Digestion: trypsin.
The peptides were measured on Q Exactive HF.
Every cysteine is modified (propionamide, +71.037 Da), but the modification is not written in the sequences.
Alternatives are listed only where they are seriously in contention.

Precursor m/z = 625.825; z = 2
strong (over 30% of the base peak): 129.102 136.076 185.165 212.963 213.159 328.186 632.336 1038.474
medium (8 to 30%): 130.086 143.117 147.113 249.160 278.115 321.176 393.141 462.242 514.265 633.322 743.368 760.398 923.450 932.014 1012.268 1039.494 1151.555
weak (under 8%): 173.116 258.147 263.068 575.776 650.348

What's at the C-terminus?
The residue is lysine (K).

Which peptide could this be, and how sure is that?
1. VLDYQTQQQK | confident

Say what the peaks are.
129.102: y1-H2O; 130.086: y1-NH3; 136.076: Imm-Y; 147.113: y1; 185.165: a2; 213.159: b2; 258.147: y2-NH3; 328.186: b3; 462.242: y7^2; 514.265: y4-NH3; 632.336: y5; 743.368: y6-NH3; 760.398: y6; 923.450: y7; 1038.474: y8; 1151.555: y9

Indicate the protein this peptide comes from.
Acyl-coenzyme A oxidase (ACOX2, A0AAA9TCA5), residues 338 to 347.

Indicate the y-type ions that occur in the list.
y1, y5, y6, y7, y8 and y9.